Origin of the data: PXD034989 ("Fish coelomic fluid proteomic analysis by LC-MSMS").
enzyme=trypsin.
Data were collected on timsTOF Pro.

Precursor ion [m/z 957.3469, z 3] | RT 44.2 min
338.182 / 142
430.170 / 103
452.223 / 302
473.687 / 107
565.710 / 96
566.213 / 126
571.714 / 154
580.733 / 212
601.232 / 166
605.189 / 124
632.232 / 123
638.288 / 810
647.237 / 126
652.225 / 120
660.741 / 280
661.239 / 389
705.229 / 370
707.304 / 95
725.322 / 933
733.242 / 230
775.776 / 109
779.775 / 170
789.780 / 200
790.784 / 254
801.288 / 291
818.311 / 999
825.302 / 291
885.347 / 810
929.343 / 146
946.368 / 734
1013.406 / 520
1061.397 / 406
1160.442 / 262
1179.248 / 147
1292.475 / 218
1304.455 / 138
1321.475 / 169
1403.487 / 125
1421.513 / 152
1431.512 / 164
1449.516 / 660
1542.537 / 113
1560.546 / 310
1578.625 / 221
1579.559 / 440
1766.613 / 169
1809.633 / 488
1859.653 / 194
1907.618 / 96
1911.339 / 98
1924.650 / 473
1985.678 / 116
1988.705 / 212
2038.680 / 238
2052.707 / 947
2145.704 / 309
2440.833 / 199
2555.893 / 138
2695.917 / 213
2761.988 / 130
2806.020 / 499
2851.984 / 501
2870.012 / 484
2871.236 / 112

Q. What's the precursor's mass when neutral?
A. The m/z less the proton mass (1.00728), all multiplied by 3, is 2869.019 Da.

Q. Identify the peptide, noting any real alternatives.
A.
* WENC[+57.0215]DIQDC[+57.0215]AEEC[+57.0215]M[+15.9949]QC[+57.0215]SGENYR (firm)

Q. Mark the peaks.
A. {"y2+": 338.182, "b3+": 430.170, "y3+": 452.223, "y9-H2O++": 571.714, "y9++": 580.733, "y5+": 638.288, "y10-NH3++": 652.225, "y10++": 660.741, "y10++ 13C": 661.239, "b5+": 705.229, "y6-H2O+": 707.304, "y6+": 725.322, "y12++": 789.780, "b6-NH3+": 801.288, "b6+": 818.311, "y13++": 825.302, "y7+": 885.347, "b7-NH3+": 929.343, "b7+": 946.368, "y8+": 1013.406, "b8+": 1061.397, "y9+": 1160.442, "b10+": 1292.475, "b11-H2O+": 1403.487, "b11+": 1421.513, "y11-H2O+": 1431.512, "y11+": 1449.516, "y12-H2O+": 1560.546, "y14+": 1809.633, "y15-NH3+": 1907.618, "y15+": 1924.650, "b15+": 1985.678, "y16-CH4SO+": 1988.705, "y16+": 2052.707, "b16+": 2145.704, "y19+": 2440.833, "b21+": 2695.917, "precursor+": 2870.012}

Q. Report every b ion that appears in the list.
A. b3, b5, b6, b7, b8, b10, b11, b15, b16 and b21.

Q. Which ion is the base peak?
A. For m/z 818.311, the assignment is b6+: the first 6 residues (WENCDI), charge 1+.

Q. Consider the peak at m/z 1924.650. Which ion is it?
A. m/z 1924.650, ion y15+, the last 15 residues (DCAEECMQCSGENYR), charge 1+.

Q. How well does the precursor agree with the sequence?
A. Calculated m/z 957.3454 implies an error of +1.6 ppm.